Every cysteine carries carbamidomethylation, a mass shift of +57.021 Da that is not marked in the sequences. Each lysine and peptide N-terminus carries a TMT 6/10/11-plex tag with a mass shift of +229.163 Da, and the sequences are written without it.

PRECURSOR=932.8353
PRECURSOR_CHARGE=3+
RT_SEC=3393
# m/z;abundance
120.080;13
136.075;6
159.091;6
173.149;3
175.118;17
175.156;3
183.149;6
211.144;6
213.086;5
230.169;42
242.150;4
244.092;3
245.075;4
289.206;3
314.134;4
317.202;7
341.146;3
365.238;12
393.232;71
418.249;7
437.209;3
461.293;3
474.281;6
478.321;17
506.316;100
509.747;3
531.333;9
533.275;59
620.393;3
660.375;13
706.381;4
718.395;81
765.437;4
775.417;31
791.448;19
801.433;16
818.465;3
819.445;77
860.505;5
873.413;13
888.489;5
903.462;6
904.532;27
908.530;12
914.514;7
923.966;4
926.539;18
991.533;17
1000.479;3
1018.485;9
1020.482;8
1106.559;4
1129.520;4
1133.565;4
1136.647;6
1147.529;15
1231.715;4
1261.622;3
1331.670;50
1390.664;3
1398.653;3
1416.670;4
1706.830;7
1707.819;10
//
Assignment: TSIEDQDELSSLLQ(-nh3)VPLVAGTVNR
ID confidence: 40%
Measured neutral mass: 2795.484 Da
Assigned peaks: 230.169 = intact tag, 926.539 = y9, 175.118 = y1, 1147.529 = b8, 660.375 = b4, 908.530 = y9-H2O, 1018.485 = b7, 531.333 = b3, 418.249 = b2, 903.462 = b6, 1136.647 = y11, 1129.520 = b8-H2O, 1416.670 = b11-H2O, 1231.715 = y12-H2O, 1000.479 = b7-H2O

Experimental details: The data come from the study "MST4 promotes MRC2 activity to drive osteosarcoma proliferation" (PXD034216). Derived from Homo sapiens. The sample: strain: SaOS-2; material: osteosarcoma cells; tmt mix: MST4 overexpression and empty vector control, three replicates each. Proteins were digested with trypsin. Mass spectrometer: Orbitrap Fusion. Fragmentation method: HCD.